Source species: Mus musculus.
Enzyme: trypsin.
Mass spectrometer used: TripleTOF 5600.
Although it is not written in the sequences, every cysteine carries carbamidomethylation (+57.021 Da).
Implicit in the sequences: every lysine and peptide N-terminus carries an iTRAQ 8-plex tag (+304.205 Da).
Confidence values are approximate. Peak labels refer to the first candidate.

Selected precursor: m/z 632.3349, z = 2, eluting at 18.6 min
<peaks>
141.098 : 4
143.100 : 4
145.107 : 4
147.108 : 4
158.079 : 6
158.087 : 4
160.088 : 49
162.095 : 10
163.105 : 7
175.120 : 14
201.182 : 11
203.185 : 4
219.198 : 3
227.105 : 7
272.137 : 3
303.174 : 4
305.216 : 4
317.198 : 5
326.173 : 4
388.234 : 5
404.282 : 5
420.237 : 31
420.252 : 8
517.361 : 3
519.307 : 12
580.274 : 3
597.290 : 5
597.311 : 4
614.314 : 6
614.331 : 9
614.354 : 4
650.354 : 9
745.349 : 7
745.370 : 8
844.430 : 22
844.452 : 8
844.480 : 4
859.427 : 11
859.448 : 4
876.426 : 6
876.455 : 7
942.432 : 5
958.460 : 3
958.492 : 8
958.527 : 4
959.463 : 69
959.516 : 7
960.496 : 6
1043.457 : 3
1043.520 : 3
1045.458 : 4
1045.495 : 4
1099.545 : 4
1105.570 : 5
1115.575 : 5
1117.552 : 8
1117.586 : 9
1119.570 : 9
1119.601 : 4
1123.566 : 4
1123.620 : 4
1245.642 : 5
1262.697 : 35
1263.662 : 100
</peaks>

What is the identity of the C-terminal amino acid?
R (arginine).

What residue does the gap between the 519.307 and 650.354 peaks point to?
The spacing comes out at 131.047. That corresponds to methionine (M), residue mass 131.040.

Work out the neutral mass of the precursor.
M = (m/z − 1.00728) × 2 = 1262.655 Da.

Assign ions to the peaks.
175.120: y1, 272.137: y2-NH3, 305.216: intact tag, 388.234: y3, 420.237: b1, 519.307: b2, 597.290: y5-NH3, 614.331: y5, 650.354: b3, 745.370: y6, 844.430: y7, 876.455: b5

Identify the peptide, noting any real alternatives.
  DVMPEVNR (almost certain, 99%)

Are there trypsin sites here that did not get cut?
No missed cleavages.

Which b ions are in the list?
b1, b2, b3 and b5.